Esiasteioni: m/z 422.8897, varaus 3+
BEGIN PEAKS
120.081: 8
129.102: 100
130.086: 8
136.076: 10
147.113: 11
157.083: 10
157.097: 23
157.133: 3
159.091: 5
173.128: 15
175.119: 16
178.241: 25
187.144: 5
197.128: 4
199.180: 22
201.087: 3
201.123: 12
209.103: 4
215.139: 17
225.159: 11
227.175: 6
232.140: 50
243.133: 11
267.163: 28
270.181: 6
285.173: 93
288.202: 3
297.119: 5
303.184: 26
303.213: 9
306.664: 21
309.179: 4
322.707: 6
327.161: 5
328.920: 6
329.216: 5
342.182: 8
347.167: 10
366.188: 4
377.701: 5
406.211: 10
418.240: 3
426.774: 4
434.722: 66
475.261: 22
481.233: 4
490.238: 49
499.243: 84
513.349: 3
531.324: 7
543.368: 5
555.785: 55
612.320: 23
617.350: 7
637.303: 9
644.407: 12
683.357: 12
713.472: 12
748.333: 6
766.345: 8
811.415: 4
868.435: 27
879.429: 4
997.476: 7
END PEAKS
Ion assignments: 175.119 = y1 +R, 232.140 = y2 +G, 347.167 = y3 +D, 475.261 = y4 +K, 612.320 = y5 +H, 306.664 = y5^2, 683.357 = y6 +A, 342.182 = y6^2, 377.701 = y7^2 +A, 811.415 = y8 +G, 406.211 = y8^2, 868.435 = y9 +G, 434.722 = y9^2, 997.476 = y10 +E, 499.243 = y10^2, 555.785 = y11^2 +I, 157.097 = b1 +(carb)-I, 270.181 = b2 +I, 490.238 = y10-H2O^2, 129.102 = a1, 209.103 = internal-AH, 215.139 = internal-IE-CO, 243.133 = internal-IE
Sequence: (carb)-IIEGGAAHKDGR, 85%
Modifications: carbamylation on the N-terminus
Molecular formula: C52H87N19O18
Precursor error: -0.3 ppm
Backbone bonds with an ion: 11 of 11
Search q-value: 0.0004
Source protein: Disks large homolog 4 (DLG4, P78352)
Location: 194-205
Neutral mass: 1265.647 Da

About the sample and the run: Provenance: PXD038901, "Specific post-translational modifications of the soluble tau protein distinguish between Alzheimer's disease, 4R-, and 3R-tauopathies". Material from Homo sapiens was analysed. Experimental condition: material: post mortem brain cortex. Proteolysis was carried out with trypsin. The peptide ions were fragmented by HCD; the mass spectrometer was Orbitrap Fusion Lumos.